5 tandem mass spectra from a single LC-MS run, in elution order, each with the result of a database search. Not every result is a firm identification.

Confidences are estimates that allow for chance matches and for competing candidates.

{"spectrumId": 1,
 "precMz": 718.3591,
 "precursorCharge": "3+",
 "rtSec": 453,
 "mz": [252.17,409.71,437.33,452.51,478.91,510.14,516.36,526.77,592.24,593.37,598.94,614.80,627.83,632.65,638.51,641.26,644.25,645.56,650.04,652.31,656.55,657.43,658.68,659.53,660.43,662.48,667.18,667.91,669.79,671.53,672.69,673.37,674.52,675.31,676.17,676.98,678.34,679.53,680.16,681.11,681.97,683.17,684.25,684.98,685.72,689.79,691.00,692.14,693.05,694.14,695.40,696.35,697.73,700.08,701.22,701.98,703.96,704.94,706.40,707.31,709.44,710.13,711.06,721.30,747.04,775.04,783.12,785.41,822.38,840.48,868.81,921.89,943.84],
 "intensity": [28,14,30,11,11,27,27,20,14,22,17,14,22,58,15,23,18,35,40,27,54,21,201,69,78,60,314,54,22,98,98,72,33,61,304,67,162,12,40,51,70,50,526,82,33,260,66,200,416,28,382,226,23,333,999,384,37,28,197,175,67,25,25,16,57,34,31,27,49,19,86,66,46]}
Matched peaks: none made
Best match: no reliable match

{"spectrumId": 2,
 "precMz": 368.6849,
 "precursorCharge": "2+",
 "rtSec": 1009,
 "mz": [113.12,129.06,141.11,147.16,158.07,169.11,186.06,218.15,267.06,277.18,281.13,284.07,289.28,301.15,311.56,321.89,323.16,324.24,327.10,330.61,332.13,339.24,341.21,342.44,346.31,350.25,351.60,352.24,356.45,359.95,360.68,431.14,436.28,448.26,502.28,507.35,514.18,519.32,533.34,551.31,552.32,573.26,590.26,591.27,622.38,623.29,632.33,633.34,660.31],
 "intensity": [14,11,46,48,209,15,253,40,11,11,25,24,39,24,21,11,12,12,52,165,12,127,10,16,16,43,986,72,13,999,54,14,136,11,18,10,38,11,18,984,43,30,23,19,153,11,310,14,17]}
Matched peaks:
y1	147.16
a2	158.07
b2	186.06
y2	218.15
b3-17	284.07
y3	289.28
b3	301.15
parent-18(2+)	359.95
y4	436.28
y5	551.31
y5 iso1	552.32
b6-17	573.26
b6	590.26
y6	622.38
y6 iso1	623.29
Best match: NADFAAK
Estimated confidence: secure
Runners-up: none found
Modifications: none
Matched intensity: 57%
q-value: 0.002
Protein: Pyruvate:ferredoxin oxidoreductase (SAMN02745229_01393, A0A1M5XY24)

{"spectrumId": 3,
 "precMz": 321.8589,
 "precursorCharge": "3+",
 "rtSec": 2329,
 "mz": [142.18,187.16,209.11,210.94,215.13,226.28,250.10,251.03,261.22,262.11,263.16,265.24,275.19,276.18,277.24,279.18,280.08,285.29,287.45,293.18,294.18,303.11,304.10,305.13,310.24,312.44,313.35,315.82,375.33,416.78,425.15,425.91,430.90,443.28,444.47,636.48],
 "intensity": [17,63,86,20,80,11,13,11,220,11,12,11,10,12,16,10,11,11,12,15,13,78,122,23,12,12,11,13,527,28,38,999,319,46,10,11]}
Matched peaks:
a2	187.16
b2	215.13
y4(2+)	261.22
y2	303.11
y6(2+)	375.33
y7-18(2+)	416.78
b4-18	425.15
y7(2+)	425.91
b4	443.28
b4 iso1	444.47
Best match: ITLDAFRK
Estimated confidence: probable
Runners-up: none found
Modifications: none
Matched intensity: 72%
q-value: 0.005
Protein: Putative cell wall binding repeat-containing protein (SAMN02745229_04032, A0A1M6G673)

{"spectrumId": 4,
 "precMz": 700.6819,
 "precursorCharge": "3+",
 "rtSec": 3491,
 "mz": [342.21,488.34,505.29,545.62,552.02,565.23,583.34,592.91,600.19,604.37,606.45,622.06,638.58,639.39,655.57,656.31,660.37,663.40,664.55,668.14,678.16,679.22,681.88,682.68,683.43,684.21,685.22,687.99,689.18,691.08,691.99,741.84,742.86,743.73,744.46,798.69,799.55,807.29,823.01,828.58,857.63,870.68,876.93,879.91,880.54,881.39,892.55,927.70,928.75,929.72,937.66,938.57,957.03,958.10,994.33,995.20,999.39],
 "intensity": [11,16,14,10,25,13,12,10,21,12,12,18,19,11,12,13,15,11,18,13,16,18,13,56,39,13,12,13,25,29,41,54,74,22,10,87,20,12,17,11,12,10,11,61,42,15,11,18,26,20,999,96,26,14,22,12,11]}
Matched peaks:
y9(2+)	552.02
y12(2+)	741.84
b12(2+)	742.86
y13(2+)	798.69
y14(2+)	879.91
y15(2+)	937.66
Best match: LIDYINEHPEFIQPESR
Estimated confidence: probable
Runners-up: none found
Modifications: none
Matched intensity: 57%
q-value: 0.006
Protein: Methionine--tRNA ligase (metG, A0A1M5ZXV0)

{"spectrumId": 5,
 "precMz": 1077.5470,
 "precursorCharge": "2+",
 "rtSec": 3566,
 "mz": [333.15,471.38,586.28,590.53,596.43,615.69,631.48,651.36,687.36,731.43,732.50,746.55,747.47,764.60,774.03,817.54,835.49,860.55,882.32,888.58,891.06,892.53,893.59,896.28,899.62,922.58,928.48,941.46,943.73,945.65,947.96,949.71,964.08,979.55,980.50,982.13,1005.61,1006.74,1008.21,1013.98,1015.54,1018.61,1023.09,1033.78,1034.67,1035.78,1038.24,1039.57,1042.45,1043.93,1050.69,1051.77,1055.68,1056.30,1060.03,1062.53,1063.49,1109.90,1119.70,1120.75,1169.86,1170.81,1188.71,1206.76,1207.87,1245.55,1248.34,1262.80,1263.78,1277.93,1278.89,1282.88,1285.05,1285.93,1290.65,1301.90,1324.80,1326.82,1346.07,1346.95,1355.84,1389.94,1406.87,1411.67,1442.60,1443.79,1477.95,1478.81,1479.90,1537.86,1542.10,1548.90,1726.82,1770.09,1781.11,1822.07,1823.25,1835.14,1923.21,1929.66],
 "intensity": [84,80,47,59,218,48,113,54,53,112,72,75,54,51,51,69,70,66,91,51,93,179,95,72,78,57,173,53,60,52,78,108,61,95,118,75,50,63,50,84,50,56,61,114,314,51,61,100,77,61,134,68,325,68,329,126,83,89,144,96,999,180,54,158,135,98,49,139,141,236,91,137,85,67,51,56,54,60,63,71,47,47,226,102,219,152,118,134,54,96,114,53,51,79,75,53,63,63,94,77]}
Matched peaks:
b8-17	860.55
y8	892.53
y8 iso1	893.59
y9	1005.61
y10	1119.70
y10 iso1	1120.75
y11-18	1188.71
y11	1206.76
y11 iso1	1207.87
b12	1262.80
y12	1277.93
y12 iso1	1278.89
y13	1406.87
y14	1477.95
y14 iso1	1478.81
y16	1770.09
b17	1822.07
b17 iso1	1823.25
Best match: IGLTYEAEASNITSEEIVSK
Estimated confidence: probable
Runners-up: none found
Modifications: none
Matched intensity: 20%
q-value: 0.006

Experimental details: The digest was prepared with trypsin. Note that fragmentation was by CID. Expect fragment mass errors of up to 0.5 m/z.